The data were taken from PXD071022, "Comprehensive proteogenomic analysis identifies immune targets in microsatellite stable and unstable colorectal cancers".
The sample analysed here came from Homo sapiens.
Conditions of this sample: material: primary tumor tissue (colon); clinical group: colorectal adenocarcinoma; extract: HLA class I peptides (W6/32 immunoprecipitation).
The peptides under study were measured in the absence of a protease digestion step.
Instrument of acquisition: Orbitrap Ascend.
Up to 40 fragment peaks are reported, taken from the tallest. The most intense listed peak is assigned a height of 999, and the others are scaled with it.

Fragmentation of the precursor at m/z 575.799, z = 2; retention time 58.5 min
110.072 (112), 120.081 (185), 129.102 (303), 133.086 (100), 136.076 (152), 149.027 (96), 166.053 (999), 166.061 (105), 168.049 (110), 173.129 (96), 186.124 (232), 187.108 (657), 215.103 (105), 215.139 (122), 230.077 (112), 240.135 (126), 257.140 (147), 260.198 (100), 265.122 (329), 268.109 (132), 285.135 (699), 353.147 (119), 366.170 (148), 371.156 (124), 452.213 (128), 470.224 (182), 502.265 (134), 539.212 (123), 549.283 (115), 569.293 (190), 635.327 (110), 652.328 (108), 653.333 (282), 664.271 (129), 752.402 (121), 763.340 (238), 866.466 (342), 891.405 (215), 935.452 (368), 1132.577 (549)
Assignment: FHTYDVQKL
ID confidence: near certain, 99%
Alternative assignments: nothing close
Mods: none
Elemental formula: C54H79N13O15
Theoretical neutral mass: 1149.5819 Da
Bonds covered: 5 of 8
From protein: WD repeat-containing protein 36 (WDR36, Q8NI36)
Residues the ladder does not order: T3-D5, K8-L9
Labelled peaks: 110.072 (H immonium); 120.081 (F immonium); 136.076 (Y immonium); 257.140 (a2+); 260.198 (y2+); 285.135 (b2+); 502.265 (y8++); 664.271 (b5+); 763.340 (b6+); 866.466 (y7+); 891.405 (b7+)